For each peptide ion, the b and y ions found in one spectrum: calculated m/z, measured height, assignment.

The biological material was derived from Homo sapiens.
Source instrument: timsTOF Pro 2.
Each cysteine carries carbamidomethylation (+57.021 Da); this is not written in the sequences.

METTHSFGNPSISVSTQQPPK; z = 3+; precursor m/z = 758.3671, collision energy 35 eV
244.166 / 16.4 (y2)
261.090 / 7.5 (b2)
341.218 / 100.0 (y3)
469.277 / 47.0 (y4)
503.208 / 35.8 (b9++)
551.735 / 50.0 (b10++)
595.251 / 37.3 (b11++)
597.336 / 38.8 (y5)
600.245 / 28.4 (b5)
634.846 / 17.2 (y12++)
651.793 / 29.1 (b12++)
687.277 / 15.7 (b6)
695.309 / 44.0 (b13++)
698.383 / 41.0 (y6)
720.378 / 43.3 (y14++)
785.415 / 44.0 (y7)
788.359 / 35.8 (b15++)
834.345 / 33.6 (b7)
884.484 / 47.0 (y8)
891.367 / 21.6 (b8)
971.516 / 15.7 (y9)
1005.409 / 9.0 (b9)
1015.468 / 17.9 (b19++)
1084.600 / 16.4 (y10)
1171.632 / 31.3 (y11)
1189.494 / 9.0 (b11)
1302.578 / 31.3 (b12)

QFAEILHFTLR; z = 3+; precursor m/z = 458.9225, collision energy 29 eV
276.134 / 21.1 (b2)
337.193 / 40.4 (y5++)
347.171 / 27.5 (b3)
389.251 / 50.4 (y3)
393.735 / 56.9 (y6++)
476.214 / 10.1 (b4)
514.798 / 26.6 (y8++)
536.319 / 100.0 (y4)
673.378 / 22.9 (y5)
786.462 / 31.2 (y6)
899.546 / 31.2 (y7)

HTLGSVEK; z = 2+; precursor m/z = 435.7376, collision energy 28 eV
239.114 / 100.0 (b2)
276.155 / 19.7 (y2)
352.198 / 15.6 (b3)
375.224 / 56.4 (y3)
409.219 / 22.0 (b4)
462.256 / 20.6 (y4)
496.251 / 46.3 (b5)
519.277 / 32.6 (y5)
595.320 / 22.5 (b6)
632.361 / 31.6 (y6)
724.362 / 10.6 (b7)
733.409 / 45.4 (y7)

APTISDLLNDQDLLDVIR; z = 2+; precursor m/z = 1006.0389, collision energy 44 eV
270.145 / 93.5 (b3)
288.203 / 65.6 (y2)
383.229 / 72.1 (b4)
387.271 / 78.7 (y3)
470.261 / 65.6 (b5)
502.298 / 39.4 (y4)
585.288 / 90.2 (b6)
615.382 / 72.1 (y5)
698.372 / 37.7 (b7)
728.466 / 100.0 (y6)
811.456 / 37.7 (b8)
843.493 / 57.4 (y7)
925.499 / 18.0 (b9)
971.552 / 24.6 (y8)
1086.579 / 54.1 (y9)
1200.622 / 52.4 (y10)
1313.706 / 32.8 (y11)

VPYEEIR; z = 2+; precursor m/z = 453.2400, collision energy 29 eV
197.128 / 3.3 (b2)
288.203 / 16.1 (y2)
360.192 / 9.9 (b3)
417.246 / 32.9 (y3)
489.234 / 3.6 (b4)
546.288 / 82.6 (y4)
618.277 / 16.4 (b5)
709.352 / 100.0 (y5)
806.404 / 24.3 (y6)

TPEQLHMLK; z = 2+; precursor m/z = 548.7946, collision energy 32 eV
260.197 / 52.1 (y2)
328.150 / 53.2 (b3)
391.237 / 100.0 (y3)
456.209 / 16.0 (b4)
528.296 / 51.1 (y4)
569.293 / 22.3 (b5)
641.380 / 57.5 (y5)
706.352 / 10.6 (b6)
769.439 / 39.4 (y6)
837.392 / 11.7 (b7)
898.482 / 86.2 (y7)
950.476 / 22.3 (b8)
995.534 / 35.1 (y8)

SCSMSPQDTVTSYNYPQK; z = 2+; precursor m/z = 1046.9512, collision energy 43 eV
248.070 / 50.0 (b2)
275.171 / 50.0 (y2)
372.224 / 100.0 (y3)
466.142 / 25.0 (b4)
535.287 / 48.1 (y4)
553.174 / 48.1 (b5)
899.426 / 42.3 (y7)
994.360 / 19.2 (b9)

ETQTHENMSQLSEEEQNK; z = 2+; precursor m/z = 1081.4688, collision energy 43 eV
518.257 / 100.0 (y4)
647.299 / 48.0 (y5)
726.305 / 42.0 (b6)
863.374 / 82.0 (y7)
1104.517 / 82.0 (y9)

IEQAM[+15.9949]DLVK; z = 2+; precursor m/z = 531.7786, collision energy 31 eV
243.134 / 60.0 (b2)
246.181 / 47.1 (y2)
359.265 / 25.9 (y3)
474.292 / 38.8 (y4)
621.328 / 32.9 (y5)
692.365 / 100.0 (y6)
704.292 / 56.5 (b6)
820.423 / 85.9 (y7)
949.466 / 64.7 (y8)